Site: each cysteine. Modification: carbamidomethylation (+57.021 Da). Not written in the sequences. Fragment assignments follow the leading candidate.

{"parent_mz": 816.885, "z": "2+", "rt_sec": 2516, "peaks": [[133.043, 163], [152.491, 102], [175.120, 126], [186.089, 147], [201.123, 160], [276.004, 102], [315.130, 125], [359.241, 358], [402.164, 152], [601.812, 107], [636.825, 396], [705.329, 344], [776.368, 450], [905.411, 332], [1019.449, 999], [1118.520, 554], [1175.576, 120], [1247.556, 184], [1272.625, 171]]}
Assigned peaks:
immonium C(cam): 133.043
y1+: 175.120
b2+: 201.123
int(GQE): 315.130
y3+: 359.241
y6+: 705.329
y7+: 776.368
y8+: 905.411
y9+: 1019.449
y10+: 1118.520
y11+: 1247.556
Top hit: ISGQEVNEAACDIAR, 99%
Formula: C65H109N21O26S | Cleavages seen: 9 of 14 | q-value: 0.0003 | Protein: Betaine--homocysteine S-methyltransferase 1 (BHMT, Q93088) | Residues: 94-108 | Species: Homo sapiens | Measured neutral mass: 1631.755 Da | Residues the ladder does not order: I1-S2, G3-Q4, A10-D12, I13-A14

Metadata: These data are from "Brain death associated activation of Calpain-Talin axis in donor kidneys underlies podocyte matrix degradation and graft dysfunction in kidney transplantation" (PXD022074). Taxon: Homo sapiens. The sample: run type: fraction series; material: kidney cortex biopsy, pooled; fraction: gel slice 18. The protein sample was treated with trypsin for digestion. Run on Q Exactive HF.